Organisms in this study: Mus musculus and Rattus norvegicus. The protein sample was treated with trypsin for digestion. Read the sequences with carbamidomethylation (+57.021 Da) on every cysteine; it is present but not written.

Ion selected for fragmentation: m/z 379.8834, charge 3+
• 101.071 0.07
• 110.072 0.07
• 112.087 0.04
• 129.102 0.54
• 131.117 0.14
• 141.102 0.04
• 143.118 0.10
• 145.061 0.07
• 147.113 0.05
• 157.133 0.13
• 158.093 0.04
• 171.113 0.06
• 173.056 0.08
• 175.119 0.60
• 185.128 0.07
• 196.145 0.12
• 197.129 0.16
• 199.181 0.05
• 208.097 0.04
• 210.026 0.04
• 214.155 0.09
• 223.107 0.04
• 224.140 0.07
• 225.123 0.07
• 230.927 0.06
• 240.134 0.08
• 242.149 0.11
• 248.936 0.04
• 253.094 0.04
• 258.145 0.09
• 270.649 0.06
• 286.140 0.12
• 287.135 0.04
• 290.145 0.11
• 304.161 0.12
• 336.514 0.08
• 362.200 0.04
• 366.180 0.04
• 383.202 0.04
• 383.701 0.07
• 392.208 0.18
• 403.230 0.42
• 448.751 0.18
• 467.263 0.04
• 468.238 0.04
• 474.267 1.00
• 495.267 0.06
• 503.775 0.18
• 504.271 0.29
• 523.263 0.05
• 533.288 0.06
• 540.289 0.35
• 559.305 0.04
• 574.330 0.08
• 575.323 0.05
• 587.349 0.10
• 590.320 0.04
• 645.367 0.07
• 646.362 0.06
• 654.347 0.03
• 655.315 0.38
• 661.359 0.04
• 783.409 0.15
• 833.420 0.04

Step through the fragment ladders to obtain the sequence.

Neutral precursor mass: 1136.628 Da, from m/z 379.8834 at charge 3+.

y series, read from the C-terminus, beginning at water plus a proton (19.018):
y1 175.119: +156.101 = R
y2 290.145: +115.026 = D
y3 403.230: +113.085 = L/I
y4 540.289: +137.059 = H
y5 655.315: +115.026 = D
y6 783.409: +128.094 = K
Final y -> MH+: 354.23 = an unresolved gap

From these steps alone: [354.23]KDHLDR. Each L may be isoleucine.

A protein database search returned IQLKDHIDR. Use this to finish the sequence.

- IQL: calculated 354.227, observed 354.23
Peptide mass: 1136.630 Da (calculated).

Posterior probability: 0.99
Peak annotations: 101.071 = imm. Q | 110.072 = imm. H | 112.087 = imm. R-NH3 | 158.093 = y1-NH3 | 175.119 = y1 | 214.155 = a2 | 224.140 = b2-H2O | 225.123 = b2-NH3 | 242.149 = b2 | 253.094 = DH internal | 270.649 = y4++ | 290.145 = y2 | 366.180 = DHI internal | 383.202 = y6-H2O++ | 392.208 = y6++ | 403.230 = y3 | 448.751 = y7++ | 503.775 = y8-H2O++ | 504.271 = y8-NH3++ | 523.263 = y4-NH3 | 540.289 = y4 | 655.315 = y5 | 783.409 = y6